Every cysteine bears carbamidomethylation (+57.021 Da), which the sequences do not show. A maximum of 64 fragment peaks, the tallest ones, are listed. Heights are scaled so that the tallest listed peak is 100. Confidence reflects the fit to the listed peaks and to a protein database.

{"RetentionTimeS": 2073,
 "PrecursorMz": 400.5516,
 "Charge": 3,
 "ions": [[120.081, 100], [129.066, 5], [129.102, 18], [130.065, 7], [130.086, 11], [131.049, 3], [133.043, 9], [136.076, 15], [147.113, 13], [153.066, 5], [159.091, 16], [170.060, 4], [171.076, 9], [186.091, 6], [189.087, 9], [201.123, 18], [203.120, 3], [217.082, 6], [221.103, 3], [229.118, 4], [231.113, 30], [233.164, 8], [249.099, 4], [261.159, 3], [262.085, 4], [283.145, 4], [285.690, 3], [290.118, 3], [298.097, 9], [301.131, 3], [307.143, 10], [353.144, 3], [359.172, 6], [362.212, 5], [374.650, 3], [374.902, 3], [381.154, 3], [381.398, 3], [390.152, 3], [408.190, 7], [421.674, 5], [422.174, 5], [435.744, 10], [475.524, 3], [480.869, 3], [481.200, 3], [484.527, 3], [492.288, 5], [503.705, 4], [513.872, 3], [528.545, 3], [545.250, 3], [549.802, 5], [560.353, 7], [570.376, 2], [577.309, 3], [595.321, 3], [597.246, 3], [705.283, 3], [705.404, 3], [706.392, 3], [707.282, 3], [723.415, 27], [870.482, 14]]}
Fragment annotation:
imm F 120.081
y5+ 723.415
y1-H2O+ 129.102
internal DL-CO 201.123
imm Y 136.076
y6+ 870.482
y1+ 147.113
y1-NH3+ 130.086
y6++ 435.744
a2+ 189.087
internal LF-CO 233.164
y4+ 560.353
b2+ 217.082
y7++ 492.288
y5++ 362.212
y8++ 549.802
internal DL 229.118
internal LF 261.159
y5-H2O+ 705.404
internal YERK 577.309
y5-NH3+ 706.392
ID: TDLFYERKK
Confidence: very high
Runners-up: none close
Elemental formula: C55H86N14O16
Intensity explained: 57%
Bond coverage: 6 of 8
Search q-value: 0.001
Protein: PHD finger-like domain-containing protein 5A (LOC113492055, A0A7E5VA29)
Residues: 96-104
Order taken from the database: E6-K8

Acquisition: The sample was prepared from Trichoplusia ni. Experimental condition: strain: High Five cells; material: purified recombinant human UBR4/KCMF1/CALM1 complex with copurified insect proteins; extract: HisTrap affinity and size-exclusion purification. Proteins were proteolysed with trypsin. The spectra come from Orbitrap Exploris 480, and fragmentation was by HCD.